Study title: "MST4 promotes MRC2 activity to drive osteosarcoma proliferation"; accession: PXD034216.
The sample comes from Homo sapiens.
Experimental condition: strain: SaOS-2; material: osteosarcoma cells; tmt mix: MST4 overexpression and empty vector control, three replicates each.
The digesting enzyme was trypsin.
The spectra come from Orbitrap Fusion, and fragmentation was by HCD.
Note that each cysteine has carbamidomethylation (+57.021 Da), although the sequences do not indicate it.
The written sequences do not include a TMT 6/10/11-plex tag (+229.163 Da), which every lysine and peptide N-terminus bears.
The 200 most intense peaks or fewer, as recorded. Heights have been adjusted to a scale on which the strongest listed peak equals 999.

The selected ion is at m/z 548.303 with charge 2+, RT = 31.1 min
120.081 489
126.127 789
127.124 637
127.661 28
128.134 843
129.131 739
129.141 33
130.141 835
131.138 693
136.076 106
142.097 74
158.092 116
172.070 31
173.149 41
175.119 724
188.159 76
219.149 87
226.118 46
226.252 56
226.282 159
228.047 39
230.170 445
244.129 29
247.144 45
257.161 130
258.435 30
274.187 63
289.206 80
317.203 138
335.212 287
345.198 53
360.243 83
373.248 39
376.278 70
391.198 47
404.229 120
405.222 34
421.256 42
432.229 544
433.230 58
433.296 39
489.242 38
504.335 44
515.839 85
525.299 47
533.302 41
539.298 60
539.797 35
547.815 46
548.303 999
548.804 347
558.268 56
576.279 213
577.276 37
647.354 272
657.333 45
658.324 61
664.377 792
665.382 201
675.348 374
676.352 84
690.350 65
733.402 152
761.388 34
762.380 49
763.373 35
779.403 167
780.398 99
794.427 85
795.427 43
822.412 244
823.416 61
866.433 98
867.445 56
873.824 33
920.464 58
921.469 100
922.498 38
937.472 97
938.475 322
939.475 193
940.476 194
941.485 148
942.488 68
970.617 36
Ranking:
1. SN[Deamidated]GSVFVR - 99%
Modified residues: deamidation on N2; Molecular formula: C45[13C]4H79N12[15N]O15; Backbone bonds with an ion: 7 of 7; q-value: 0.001; Protein: ATP-dependent RNA helicase DHX30 (DHX30, Q7L2E3); Location: 1082-1089; Residues the ladder does not order: none
Peaks accounted for: 120.08 -> immonium F | 126.13 -> reporter | 127.12 -> reporter | 128.13 -> reporter | 129.13 -> reporter | 129.14 -> reporter | 130.14 -> reporter | 131.14 -> reporter | 158.09 -> y1-NH3+ | 175.12 -> y1+ | 219.15 -> int(VF-CO) | 226.12 -> int(GSV-H2O) | 230.17 -> cleaved tag | 244.13 -> int(GSV) | 247.14 -> int(VF) | 257.16 -> y2-NH3+ | 274.19 -> y2+ | 289.21 -> a1+ | 317.20 -> b1+ | 391.20 -> int(GSVF) | 404.23 -> a2+ | 421.26 -> y3+ | 432.23 -> b2+ | 433.23 -> b2+ M+1 | 489.24 -> b3+ | 539.30 -> precursor-H2O++ | 539.80 -> precursor-H2O++ M+1 | 548.30 -> precursor++ | 548.80 -> precursor++ M+1 | 558.27 -> b4-H2O+ | 576.28 -> b4+ | 647.35 -> y6-NH3+ | 657.33 -> b5-H2O+ | 658.32 -> b5-NH3+ | 664.38 -> y6+ | 665.38 -> y6+ M+1 | 675.35 -> b5+ | 676.35 -> b5+ M+1 | 761.39 -> y7-H2O+ | 762.38 -> y7-NH3+ | 779.40 -> y7+ | 794.43 -> a6+ | 795.43 -> a6+ M+1 | 822.41 -> b6+ | 823.42 -> b6+ M+1